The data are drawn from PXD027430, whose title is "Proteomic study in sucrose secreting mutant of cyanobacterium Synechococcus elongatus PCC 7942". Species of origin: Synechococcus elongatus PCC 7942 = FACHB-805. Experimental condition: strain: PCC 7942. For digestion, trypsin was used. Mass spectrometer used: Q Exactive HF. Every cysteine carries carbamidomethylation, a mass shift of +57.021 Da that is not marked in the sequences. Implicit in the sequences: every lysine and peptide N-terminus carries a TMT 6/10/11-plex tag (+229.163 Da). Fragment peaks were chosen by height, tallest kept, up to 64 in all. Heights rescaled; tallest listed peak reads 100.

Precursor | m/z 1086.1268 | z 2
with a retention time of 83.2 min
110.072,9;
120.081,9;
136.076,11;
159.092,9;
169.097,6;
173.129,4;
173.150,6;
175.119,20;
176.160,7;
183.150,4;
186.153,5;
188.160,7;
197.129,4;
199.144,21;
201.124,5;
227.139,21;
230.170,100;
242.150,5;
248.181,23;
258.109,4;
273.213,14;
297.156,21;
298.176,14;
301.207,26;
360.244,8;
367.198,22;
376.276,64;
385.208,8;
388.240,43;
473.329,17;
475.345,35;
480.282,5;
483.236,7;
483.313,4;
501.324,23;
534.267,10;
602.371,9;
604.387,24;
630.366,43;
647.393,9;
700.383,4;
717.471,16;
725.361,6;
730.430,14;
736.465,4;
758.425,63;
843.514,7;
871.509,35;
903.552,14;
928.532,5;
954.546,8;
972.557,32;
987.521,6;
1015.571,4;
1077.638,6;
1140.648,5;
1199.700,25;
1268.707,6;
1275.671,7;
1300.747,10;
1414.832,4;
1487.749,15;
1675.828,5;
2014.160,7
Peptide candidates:
* ASIEQITPAQWLEVK 99%
PTMs: only the fixed ones
Calculated monoisotopic mass: 2170.2403 Da
Error: -0.6 ppm
Share of listed intensity explained: 72%
Bond coverage: 13 of 14
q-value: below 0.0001
Protein match: Carbamoyl phosphate synthase large chain (carB, Q31QC6)
Organism: Synechococcus elongatus
Precursor neutral mass: 2170.239 Da
Order not fixed by the main ion series: P8-A9
Fragment ions:
230.170  whole tag
376.276  y1
758.425  b5
630.366  b4
388.240  b2
475.345  y2
871.509  b6
972.557  b7
301.207  b1
1199.700  y8
604.387  y3
501.324  b3
297.156  internal-PAQ
473.329  a3
717.471  y4
273.213  a1
730.430  a5
903.552  y5
1300.747  y9
159.092  Imm-W
602.371  a4
360.244  a2
954.546  b7-H2O
843.514  a6
483.236  internal-PAQW
725.361  internal-PAQWLE
1268.707  b10
169.097  internal-PA
201.124  internal-SI
242.150  internal-QI
1140.648  b9
173.129  internal-SI-CO
258.109  internal-EQ
483.313  b3-H2O